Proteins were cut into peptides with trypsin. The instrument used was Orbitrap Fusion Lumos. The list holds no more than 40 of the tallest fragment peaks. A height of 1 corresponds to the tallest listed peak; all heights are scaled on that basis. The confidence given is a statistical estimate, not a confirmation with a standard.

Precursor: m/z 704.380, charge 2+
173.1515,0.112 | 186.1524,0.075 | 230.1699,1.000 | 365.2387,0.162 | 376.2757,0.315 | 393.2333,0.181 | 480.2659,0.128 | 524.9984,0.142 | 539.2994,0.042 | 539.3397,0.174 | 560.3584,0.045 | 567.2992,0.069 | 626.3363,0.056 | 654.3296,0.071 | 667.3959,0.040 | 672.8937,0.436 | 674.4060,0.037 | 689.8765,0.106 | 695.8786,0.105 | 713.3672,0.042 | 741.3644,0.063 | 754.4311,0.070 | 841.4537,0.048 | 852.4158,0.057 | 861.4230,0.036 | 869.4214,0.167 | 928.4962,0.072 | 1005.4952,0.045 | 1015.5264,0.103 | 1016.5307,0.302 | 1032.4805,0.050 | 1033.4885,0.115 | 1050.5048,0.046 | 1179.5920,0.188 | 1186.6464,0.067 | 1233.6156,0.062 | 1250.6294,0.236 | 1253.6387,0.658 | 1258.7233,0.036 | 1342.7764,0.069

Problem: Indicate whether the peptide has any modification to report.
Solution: Reportable modification: yes; a TMT 6/10/11-plex tag on the N-terminus and a TMT 6/10/11-plex tag on K8.

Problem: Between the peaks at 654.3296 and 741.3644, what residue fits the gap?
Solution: With a residue mass of 87.0320, serine (S) matches the gap of 87.0348.

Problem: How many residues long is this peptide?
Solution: A total of 8 residues.

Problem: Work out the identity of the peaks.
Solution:
mz,ion
376.2757,y1
539.3397,y2
667.3959,y3
754.4311,y4
928.4962,y6
1015.5264,y7
393.2333,b1
480.2659,b2
567.2992,b3
654.3296,b4
741.3644,b5
869.4214,b6
1032.4805,b7
365.2387,a1
539.2994,a3
626.3363,a4
713.3672,a5
230.1699,intact tag

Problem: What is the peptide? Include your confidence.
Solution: [TMT6plex]-YSSSSQYK[TMT6plex]
Est. probability: 99%